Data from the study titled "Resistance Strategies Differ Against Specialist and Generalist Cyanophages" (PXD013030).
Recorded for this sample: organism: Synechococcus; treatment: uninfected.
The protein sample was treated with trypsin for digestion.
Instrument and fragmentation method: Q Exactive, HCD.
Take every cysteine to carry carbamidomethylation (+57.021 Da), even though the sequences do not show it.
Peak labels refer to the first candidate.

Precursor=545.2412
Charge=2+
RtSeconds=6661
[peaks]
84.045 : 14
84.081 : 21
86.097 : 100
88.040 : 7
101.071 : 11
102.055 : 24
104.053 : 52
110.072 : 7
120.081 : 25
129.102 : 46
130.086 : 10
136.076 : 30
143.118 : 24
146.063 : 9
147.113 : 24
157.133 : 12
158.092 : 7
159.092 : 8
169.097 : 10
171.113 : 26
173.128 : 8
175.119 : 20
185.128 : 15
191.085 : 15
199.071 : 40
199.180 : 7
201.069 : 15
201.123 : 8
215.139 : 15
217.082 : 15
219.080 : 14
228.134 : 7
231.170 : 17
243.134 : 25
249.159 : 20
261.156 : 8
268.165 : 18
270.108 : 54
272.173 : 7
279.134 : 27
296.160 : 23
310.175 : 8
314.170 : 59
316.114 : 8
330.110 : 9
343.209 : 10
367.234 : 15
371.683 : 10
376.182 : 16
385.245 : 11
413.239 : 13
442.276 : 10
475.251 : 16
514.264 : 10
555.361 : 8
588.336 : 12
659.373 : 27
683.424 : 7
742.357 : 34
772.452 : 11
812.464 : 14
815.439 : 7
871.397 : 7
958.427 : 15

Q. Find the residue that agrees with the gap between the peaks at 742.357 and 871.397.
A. The gap is 129.040, which matches glutamate (E), residue mass 129.043.

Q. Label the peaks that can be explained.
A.
| m/z | ion |
|---|---|
| 147.113 | y1 |
| 310.175 | y2 |
| 514.264 | y4 |
| 742.357 | y6 |
| 371.683 | y6(2+) |
| 871.397 | y7 |
| 958.427 | y8 |
| 219.080 | b2 |
| 129.102 | y1-H2O |
| 130.086 | y1-NH3 |
| 201.069 | b2-H2O |
| 330.110 | b3-H2O |
| 191.085 | a2 |
| 84.045 | E-H2O immonium |
| 84.081 | K-NH3 immonium |
| 102.055 | E immonium |
| 104.053 | M immonium |
| 120.081 | F immonium |
| 136.076 | Y immonium |

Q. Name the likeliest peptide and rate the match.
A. MSEPMGFYK
Certainty: 0.99

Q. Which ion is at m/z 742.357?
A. m/z 742.357 is y6: the last 6 residues (PMGFYK), charge 1+.